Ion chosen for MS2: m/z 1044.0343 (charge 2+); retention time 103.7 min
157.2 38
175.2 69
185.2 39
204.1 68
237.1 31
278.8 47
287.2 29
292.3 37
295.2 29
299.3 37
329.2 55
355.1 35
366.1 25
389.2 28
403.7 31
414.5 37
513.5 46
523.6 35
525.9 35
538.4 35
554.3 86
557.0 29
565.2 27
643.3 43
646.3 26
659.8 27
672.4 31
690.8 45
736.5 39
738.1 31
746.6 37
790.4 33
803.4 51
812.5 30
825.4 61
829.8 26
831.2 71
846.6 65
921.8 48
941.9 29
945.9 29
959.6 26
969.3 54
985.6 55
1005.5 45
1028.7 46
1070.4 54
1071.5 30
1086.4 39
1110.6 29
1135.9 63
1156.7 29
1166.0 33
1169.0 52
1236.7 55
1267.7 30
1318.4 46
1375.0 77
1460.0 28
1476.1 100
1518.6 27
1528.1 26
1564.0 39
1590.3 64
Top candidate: GVLDGGLTDATQLTVQDLDR
Assignment confidence: fairly confident, 90%
Mods: none
Elemental formula: C87H147N25O34
Error: -0.1 ppm
Cleavages seen: 8 of 19
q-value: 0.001
Source protein: DNA helicase, SNF2/RAD54 family (DR_1259, Q9RUX1)
Organism: Deinococcus radiodurans
Residues the ladder does not order: G1-V2, L3-L7, D9-Q12, T14-V15, Q16-D17, L18-D19
Ion assignments:
157.2 38 b2
175.2 69 y1
185.2 39 none
204.1 68 none
237.1 31 none
278.8 47 none
287.2 29 none
292.3 37 none
295.2 29 none
299.3 37 none
329.2 55 none
355.1 35 none
366.1 25 none
389.2 28 none
403.7 31 y3
414.5 37 none
513.5 46 none
523.6 35 none
525.9 35 none
538.4 35 none
554.3 86 none
557.0 29 none
565.2 27 none
643.3 43 none
646.3 26 y5
659.8 27 none
672.4 31 none
690.8 45 none
736.5 39 none
738.1 31 none
746.6 37 none
790.4 33 none
803.4 51 none
812.5 30 none
825.4 61 none
829.8 26 y7-NH3
831.2 71 none
846.6 65 y7
921.8 48 none
941.9 29 y8-H2O
945.9 29 none
959.6 26 y8
969.3 54 none
985.6 55 none
1005.5 45 none
1028.7 46 none
1070.4 54 none
1071.5 30 none
1086.4 39 none
1110.6 29 none
1135.9 63 none
1156.7 29 none
1166.0 33 none
1169.0 52 none
1236.7 55 none
1267.7 30 none
1318.4 46 none
1375.0 77 y12
1460.0 28 none
1476.1 100 y13
1518.6 27 none
1528.1 26 none
1564.0 39 none
1590.3 64 none

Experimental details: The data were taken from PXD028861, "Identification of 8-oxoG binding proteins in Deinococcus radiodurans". The sample comes from Deinococcus radiodurans R1 = ATCC 13939 = DSM 20539. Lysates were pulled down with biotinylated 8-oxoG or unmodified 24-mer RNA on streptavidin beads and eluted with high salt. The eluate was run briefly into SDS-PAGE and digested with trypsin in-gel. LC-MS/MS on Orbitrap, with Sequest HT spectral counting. The sample: strain: R1 (ATCC 13939); material: whole-cell lysate; genotype: wild type; treatment: 8-oxoG-modified RNA bait; medium: TGY; time: harvested at OD600 0.8; extract: RNA affinity pull-down eluate. Digestion enzyme: trypsin. How were the ions fragmented? By HCD. Fragment tolerance: 0.5 m/z.